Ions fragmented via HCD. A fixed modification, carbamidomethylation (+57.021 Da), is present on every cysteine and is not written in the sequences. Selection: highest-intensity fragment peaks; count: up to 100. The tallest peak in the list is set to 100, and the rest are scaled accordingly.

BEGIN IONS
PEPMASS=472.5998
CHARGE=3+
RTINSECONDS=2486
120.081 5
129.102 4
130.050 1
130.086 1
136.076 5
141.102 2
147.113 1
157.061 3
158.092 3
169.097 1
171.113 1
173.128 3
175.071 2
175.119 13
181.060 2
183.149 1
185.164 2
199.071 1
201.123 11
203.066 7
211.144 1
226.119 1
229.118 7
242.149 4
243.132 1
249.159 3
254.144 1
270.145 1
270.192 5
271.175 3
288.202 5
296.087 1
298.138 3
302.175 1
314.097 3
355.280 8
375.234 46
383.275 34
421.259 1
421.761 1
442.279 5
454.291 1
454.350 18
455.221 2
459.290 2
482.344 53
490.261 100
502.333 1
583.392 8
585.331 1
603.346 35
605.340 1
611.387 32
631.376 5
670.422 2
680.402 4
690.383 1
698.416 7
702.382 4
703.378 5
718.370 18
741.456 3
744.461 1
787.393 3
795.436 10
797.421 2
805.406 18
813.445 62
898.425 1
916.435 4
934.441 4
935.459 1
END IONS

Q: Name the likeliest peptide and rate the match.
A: {"RLLVESDIN[Deamidated]SIR": "firm, 99%"}

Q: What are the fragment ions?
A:
- y1, 175.119
- y2, 288.202
- y3, 375.234
- y4, 490.261
- y5, 603.346
- y5^2, 302.175
- y6, 718.370
- y7, 805.406
- y8, 934.441
- b2, 270.192
- b3, 383.275
- b4, 482.344
- b5, 611.387
- b6, 698.416
- b7, 813.445
- y1-NH3, 158.092
- y2-NH3, 271.175
- y5-H2O, 585.331
- y7-H2O, 787.393
- y8-H2O, 916.435
- b6-H2O, 680.402
- b7-H2O, 795.436
- a3, 355.280
- a4, 454.350
- a5, 583.392
- a6, 670.422
- internal-SI-CO, 173.128
- internal-SD-CO, 175.071
- internal-SI, 201.123
- internal-SD, 203.066
- internal-VE, 229.118